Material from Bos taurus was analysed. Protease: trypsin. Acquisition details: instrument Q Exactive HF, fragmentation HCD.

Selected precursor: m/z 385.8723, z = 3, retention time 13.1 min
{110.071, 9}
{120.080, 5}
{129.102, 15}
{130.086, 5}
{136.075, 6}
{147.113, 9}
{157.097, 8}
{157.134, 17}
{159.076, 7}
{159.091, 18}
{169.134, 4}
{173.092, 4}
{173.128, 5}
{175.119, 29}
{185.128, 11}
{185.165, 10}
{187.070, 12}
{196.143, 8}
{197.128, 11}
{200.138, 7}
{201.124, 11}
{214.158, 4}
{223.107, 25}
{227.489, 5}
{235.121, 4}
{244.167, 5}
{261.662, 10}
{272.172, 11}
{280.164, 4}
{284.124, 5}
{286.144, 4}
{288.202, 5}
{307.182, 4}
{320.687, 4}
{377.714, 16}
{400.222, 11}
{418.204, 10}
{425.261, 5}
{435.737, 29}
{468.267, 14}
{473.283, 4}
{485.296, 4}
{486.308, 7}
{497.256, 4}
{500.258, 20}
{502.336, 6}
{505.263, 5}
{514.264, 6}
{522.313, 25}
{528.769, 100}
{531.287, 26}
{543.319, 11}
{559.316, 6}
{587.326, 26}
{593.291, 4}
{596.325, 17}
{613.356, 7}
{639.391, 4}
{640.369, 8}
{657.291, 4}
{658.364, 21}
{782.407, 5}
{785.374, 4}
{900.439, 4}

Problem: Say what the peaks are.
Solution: 175.119 (y1+), 272.172 (y2+), 485.296 (y4+), 613.356 (y5+), 307.182 (y5++), 400.222 (y6++), 435.737 (y7++), 500.258 (y8++), 528.769 (y9++), 157.097 (b2+), 286.144 (b3+), 468.267 (y4-NH3+), 596.325 (y5-NH3+), 782.407 (y6-NH3+), 129.102 (a2+), 159.076 (internal GE-CO), 187.070 (internal GE), 159.091 (imm W)

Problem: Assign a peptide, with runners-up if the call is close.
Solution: VGEAWQGRPR 99%

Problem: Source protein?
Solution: Zinc finger protein 185 with LIM domain (ZNF185, A0A3Q1MPD6), residues 417 to 426.